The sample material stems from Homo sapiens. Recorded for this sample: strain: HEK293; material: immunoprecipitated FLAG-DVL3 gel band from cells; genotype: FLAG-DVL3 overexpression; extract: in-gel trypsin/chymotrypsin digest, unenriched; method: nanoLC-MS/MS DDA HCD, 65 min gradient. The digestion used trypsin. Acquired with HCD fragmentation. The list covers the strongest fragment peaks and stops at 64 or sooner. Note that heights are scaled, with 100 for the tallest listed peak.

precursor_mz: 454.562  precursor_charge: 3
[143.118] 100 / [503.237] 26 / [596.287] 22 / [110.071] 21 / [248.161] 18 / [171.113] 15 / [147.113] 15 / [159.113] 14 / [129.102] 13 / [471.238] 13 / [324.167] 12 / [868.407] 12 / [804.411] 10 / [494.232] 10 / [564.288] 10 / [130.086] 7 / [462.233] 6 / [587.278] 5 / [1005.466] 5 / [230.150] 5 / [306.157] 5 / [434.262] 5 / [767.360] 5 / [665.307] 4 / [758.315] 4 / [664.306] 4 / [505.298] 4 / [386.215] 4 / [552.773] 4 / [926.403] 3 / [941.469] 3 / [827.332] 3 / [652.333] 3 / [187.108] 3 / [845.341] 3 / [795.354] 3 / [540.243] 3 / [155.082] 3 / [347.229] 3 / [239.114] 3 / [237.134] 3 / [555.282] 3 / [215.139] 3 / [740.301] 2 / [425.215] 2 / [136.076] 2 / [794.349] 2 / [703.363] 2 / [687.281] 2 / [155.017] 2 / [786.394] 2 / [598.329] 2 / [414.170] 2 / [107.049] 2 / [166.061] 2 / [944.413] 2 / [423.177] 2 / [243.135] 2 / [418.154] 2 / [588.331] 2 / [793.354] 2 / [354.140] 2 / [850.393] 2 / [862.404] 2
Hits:
- GLSVHTDM[+15.9949]ASVTK (confidence 99%)
Modifications: oxidation on M8 | Formula: C56H96N16O21S | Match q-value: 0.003 | From protein: Segment polarity protein dishevelled homolog DVL-2 (DVL2, O14641) | Protein positions: 416-428 | Protein's organism: Homo sapiens | Measured neutral mass: 1360.664 Da | Residues whose order the peaks leave open: G1-L2
Peak annotations: imm. H (110.071); y1-H2O (129.102); y1-NH3 (130.086); a2 (143.118); y1 (147.113); int. SV-CO (159.113); b2 (171.113); int. SV (187.108); a3 (230.150); int. VH (237.134); int. HT (239.114); y2 (248.161); int. SVH-H2O (306.157); int. SVH (324.167); y3 (347.229); int. HTD (354.140); int. SVHT (425.215); y4 (434.262); y9-CH4SO++ (471.238); y9-H2O++ (494.232); y9++ (503.237); y5 (505.298); y10++ (552.773); y11-CH4SO++ (564.288); y11-H2O++ (587.278); y11++ (596.287); y6 (652.333); y7-CH4SO (703.363); y7 (767.360); y8-CH4SO (804.411); y8-H2O (850.393); y8 (868.407); y9-CH4SO (941.469); y9 (1005.466)